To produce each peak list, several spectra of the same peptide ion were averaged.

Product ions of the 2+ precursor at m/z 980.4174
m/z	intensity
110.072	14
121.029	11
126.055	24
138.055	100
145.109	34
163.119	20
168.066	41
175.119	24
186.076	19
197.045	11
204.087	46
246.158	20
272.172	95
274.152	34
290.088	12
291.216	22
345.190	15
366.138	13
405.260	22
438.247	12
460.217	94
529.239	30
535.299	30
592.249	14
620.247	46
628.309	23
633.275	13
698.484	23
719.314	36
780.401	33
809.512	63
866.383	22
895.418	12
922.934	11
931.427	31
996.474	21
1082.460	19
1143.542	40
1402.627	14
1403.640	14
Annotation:
| m/z | ion |
|---|---|
| 272.17 | y2 |
| 460.22 | b3 |
| 620.25 | b4 |
| 1143.54 | y11-H3PO4 |
| 719.31 | b5 |
| 145.11 | intact tag |
| 274.15 | b1 |
| 780.40 | y8-H3PO4 |
| 931.43 | precursor-H3PO4 2+ |
| 535.30 | y5-H3PO4 |
| 175.12 | y1 |
| 866.38 | b6 |
| 996.47 | y10-H3PO4 |
| 246.16 | a1 |
| 1082.46 | b8 |
| 345.19 | b2 |
| 592.25 | a4 |
| 633.28 | y5 |
| 438.25 | y4-H3PO4 |
Proposed sequence: [+144.1021]-EADC[+57.0215]VFTDASSPPS[+79.9663]PR
Confidence in the match: 0.99
Calculated mass: 1958.8203 Da | Explained intensity: 54% | Protein match: Roundabout homolog 4 (Robo4, Q8C310) | Protein's organism: Mus musculus | Order taken from the database: T7-D8, A9-S11, P12-S14

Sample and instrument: Sample species: Mus musculus. The method of fragmentation was HCD.